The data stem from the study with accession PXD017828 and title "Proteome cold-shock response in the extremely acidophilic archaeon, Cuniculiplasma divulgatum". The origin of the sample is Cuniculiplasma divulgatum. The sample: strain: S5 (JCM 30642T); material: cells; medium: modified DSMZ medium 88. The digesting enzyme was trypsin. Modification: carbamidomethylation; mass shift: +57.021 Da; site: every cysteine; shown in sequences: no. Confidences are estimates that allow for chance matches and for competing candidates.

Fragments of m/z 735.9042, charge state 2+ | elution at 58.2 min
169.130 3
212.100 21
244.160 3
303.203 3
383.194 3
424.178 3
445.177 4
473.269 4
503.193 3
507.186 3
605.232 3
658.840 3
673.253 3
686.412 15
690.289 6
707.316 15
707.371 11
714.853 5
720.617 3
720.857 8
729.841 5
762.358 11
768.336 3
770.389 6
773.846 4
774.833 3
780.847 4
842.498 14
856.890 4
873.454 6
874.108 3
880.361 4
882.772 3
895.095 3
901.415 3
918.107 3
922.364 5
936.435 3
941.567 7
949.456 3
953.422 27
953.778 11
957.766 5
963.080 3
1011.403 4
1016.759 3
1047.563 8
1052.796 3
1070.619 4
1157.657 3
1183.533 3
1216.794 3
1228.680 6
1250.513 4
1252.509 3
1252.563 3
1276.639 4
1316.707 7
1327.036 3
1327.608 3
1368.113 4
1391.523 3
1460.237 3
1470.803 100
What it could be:
- ELSAEVGVPESIIK (high)
Mods: none; Calculated monoisotopic mass: 1469.7977 Da; Mass error: -2.6 ppm; Share of listed intensity explained: 34%; Cleavages seen: 5 of 13; Neutral mass: 1469.794 Da
Fragment assignments:
| m/z | ion |
|---|---|
| 1470.803 | p |
| 686.412 | y6 |
| 842.498 | y8 |
| 941.567 | y9 |
| 1228.680 | y12 |
| 1070.619 | y10 |
| 383.194 | b4-H2O |